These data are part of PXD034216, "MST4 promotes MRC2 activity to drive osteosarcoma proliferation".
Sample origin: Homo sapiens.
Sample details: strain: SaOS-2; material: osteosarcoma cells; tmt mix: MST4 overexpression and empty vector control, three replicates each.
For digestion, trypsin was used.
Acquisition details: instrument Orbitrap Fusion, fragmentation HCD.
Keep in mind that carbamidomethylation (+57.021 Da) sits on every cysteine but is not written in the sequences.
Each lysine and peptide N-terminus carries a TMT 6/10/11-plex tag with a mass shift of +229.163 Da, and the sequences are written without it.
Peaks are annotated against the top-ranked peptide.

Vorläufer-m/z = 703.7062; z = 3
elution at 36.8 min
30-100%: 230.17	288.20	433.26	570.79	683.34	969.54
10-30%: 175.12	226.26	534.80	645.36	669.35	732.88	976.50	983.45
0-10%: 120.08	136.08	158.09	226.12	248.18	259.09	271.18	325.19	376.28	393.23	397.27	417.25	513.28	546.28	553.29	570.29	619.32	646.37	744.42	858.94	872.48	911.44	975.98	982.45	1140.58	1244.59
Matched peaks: y1 175.12, y2 288.20, y3 417.25, y4 546.28, y5 645.36, y6 744.42, y7 872.48, y8 969.54, y10 1244.59, y12^2 858.94, b1 393.23, b3^2 433.26, b4^2 513.28, b5 1140.58, b5^2 570.79, b6^2 619.32, b7^2 683.34, b8^2 732.88, y1-17 158.09, y2-17 271.18, internal PQ 226.12, internal EE 259.09, internal PQV 325.19, imm(Y) 136.08, cleaved tag 230.17
Proposed peptides:
1) YKDCDPQVVEEIR | almost certain, 99%
Formula: C86[13C]8H151N21[15N]2O29S
Intensity explained: 79%
Bond coverage: 11 of 12
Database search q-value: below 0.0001
Precursor neutral mass: 2108.097 Da
Order not shown by the fragments: K2-D3